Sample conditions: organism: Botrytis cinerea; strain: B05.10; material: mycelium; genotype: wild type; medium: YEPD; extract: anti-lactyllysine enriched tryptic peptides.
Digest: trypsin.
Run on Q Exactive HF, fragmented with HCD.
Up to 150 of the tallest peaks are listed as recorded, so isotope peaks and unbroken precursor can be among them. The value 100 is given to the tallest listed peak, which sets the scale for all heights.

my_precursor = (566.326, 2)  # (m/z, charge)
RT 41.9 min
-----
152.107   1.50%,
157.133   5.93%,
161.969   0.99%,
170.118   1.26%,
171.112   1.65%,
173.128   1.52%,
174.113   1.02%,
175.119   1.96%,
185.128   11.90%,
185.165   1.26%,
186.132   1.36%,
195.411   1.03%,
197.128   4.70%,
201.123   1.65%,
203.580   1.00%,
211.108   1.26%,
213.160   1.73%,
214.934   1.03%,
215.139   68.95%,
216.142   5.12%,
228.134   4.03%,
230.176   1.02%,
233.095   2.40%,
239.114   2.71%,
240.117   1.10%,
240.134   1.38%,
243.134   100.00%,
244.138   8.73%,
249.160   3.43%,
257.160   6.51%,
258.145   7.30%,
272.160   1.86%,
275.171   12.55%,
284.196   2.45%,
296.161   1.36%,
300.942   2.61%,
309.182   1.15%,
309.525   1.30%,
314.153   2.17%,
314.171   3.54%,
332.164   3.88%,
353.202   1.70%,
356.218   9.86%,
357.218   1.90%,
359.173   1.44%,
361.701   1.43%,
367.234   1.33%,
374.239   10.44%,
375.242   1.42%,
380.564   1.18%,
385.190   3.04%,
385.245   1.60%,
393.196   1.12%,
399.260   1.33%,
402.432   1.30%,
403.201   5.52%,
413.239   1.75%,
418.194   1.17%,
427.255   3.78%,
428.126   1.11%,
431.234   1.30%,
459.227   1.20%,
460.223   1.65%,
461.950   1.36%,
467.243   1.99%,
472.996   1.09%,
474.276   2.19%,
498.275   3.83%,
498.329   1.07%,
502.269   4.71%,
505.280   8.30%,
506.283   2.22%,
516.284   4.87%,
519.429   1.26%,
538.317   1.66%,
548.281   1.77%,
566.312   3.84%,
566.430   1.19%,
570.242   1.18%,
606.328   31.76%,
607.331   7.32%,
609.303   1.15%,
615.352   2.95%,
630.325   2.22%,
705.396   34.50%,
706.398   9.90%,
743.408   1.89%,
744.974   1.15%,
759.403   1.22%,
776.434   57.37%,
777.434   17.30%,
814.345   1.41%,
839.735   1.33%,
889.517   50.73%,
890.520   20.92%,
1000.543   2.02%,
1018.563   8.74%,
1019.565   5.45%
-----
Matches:
#1 LEIAVTMVQK	secure
Chemical formula: C50H90N12O15S; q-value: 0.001; Order not fixed by the main ion series: Q9-K10
Labelled peaks: 157.133: int IA-CO; 171.112: int AV; 173.128: int VT-CO; 185.128: int IA; 186.132: int IA M+1; 201.123: int VT; 215.139: a2; 216.142: a2 M+1; 228.134: int VQ; 233.095: int TM; 243.134: b2; 244.138: b2 M+1; 257.160: y2-H2O; 258.145: y2-NH3; 272.160: int AVT; 275.171: y2; 284.196: int IAV; 296.161: int EIA-H2O; 314.153: int VTM-H2O; 314.171: int EIA; 332.164: int VTM; 353.202: y6++; 356.218: b3; 359.173: int MVQ; 374.239: y3; 375.242: y3 M+1; 385.245: int IAVT; 399.260: a4; 403.201: int AVTM; 413.239: int EIAV; 427.255: b4; 431.234: int VTMV; 460.223: int TMVQ; 505.280: y4; 506.283: y4 M+1; 606.328: y5; 607.331: y5 M+1; 705.396: y6; 706.398: y6 M+1; 759.403: y7-NH3; 776.434: y7; 777.434: y7 M+1; 889.517: y8; 890.520: y8 M+1; 1000.543: y9-H2O; 1018.563: y9; 1019.565: y9 M+1